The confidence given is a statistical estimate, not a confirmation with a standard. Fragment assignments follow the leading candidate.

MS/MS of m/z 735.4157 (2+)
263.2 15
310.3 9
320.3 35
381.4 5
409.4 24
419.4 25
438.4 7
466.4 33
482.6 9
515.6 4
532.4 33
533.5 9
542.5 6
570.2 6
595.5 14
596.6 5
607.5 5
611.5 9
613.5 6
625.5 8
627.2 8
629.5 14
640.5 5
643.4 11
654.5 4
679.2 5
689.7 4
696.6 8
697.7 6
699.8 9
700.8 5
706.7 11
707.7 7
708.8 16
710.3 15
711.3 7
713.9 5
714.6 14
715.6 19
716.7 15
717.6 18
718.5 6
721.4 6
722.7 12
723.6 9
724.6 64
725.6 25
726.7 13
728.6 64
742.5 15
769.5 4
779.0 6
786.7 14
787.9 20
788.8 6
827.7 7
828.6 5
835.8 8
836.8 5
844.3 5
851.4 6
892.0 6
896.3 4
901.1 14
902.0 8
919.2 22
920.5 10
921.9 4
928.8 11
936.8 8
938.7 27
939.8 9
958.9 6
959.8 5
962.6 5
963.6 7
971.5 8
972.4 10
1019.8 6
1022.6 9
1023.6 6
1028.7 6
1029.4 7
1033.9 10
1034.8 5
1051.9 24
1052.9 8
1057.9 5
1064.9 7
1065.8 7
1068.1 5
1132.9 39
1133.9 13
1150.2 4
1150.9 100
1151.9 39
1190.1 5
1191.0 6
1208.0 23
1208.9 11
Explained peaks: [(263.2, "y2 +PF"), (320.3, "y3 +G"), (419.4, "y4 +V"), (532.4, "y5 +L"), (728.6, "y7 +PV"), (827.7, "y8 +V"), (928.8, "y9 +T"), (1057.9, "y10 +E"), (542.5, "b5"), (643.4, "b6 +T"), (742.5, "b7 +V"), (938.7, "b9 +PV"), (1051.9, "b10 +L"), (1150.9, "b11 +V"), (1208.0, "b12 +G"), (613.5, "y6-H2O"), (625.5, "b6-H2O"), (724.6, "b7-H2O"), (1132.9, "b11-H2O"), (533.5, "y5 13C"), (725.6, "b7-H2O 13C"), (939.8, "b9 13C"), (1052.9, "b10 13C"), (1133.9, "b11-H2O 13C"), (1151.9, "b11 13C"), (1208.9, "b12 13C")]
Top hit: ELGIETVPVLVGPF (prob. 99%)
Modified residues: none
Elemental formula: C70H112N14O20
Monoisotopic mass: 1468.8177 Da
Error: -0.6 ppm
Bond coverage: 8 of 13
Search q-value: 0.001
Observed mass: 1468.817 Da
Cleavage: one end was not made by the enzyme

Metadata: Sample: Selaginella moellendorffii. Experimental condition: run type: fraction series; material: green tissue; extract: native protein extract, size exclusion chromatography; fraction: SEC fraction 26. Protease for the digest: trypsin. The mass spectrometer used for acquisition was Orbitrap Fusion Lumos. Expect fragment mass errors of up to 0.5 m/z.